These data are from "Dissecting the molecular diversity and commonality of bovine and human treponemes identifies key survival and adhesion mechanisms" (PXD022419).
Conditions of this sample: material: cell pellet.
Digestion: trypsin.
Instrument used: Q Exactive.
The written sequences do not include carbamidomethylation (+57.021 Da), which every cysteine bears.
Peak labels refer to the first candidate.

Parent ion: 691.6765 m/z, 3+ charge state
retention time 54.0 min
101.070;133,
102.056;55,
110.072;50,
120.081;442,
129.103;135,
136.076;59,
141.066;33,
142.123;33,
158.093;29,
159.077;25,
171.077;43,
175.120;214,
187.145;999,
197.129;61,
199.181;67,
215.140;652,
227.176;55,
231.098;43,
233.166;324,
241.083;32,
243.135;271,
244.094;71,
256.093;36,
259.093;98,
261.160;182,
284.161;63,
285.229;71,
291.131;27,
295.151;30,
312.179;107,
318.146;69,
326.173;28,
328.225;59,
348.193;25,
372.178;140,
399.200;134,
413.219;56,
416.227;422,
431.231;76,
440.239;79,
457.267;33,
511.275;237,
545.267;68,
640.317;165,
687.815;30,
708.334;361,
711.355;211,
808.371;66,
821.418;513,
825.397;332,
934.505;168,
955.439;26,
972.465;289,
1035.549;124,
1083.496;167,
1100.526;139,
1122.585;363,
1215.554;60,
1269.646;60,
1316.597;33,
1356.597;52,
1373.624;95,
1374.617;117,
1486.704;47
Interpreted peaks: {"102.056": "immonium E", "110.072": "immonium H", "120.081": "immonium F", "141.066": "int(GT-H2O)", "158.093": "y1-NH3", "159.077": "int(GT)", "175.120": "y1", "187.145": "a2", "197.129": "b2-H2O", "199.181": "int(LL-CO)", "215.140": "b2", "227.176": "int(LL)", "231.098": "int(EE-CO)", "241.083": "int(EE-H2O)", "243.135": "int(LE)", "244.094": "int(DQ)", "259.093": "int(EE)", "295.151": "y2-NH3", "312.179": "y2", "328.225": "b3", "372.178": "int(LEE)", "440.239": "y3", "457.267": "b4", "511.275": "y4", "640.317": "y5", "711.355": "y6", "808.371": "y14++", "825.397": "y7", "955.439": "y8-NH3", "972.465": "y8", "1083.496": "y9-NH3", "1215.554": "y10", "1316.597": "y11", "1356.597": "y12-NH3", "1373.624": "y12", "1374.617": "y12 isotope", "1486.704": "y13"}
Candidate peptides:
  TLLEEIGTDQFNAEAQHR selected as M+1 - 90%
Chemical formula: C88H138N26O32 | Explained intensity: 60% | Bonds covered: 15 of 17
Looks chimeric with: IFSTIIYEPGSR (2+), giving b2 261.160, b3 348.193, y4 416.227, y5 545.267, y6 708.334, y7 821.418, y8 934.505, y9 1035.549, y10 1122.585, y11 1269.646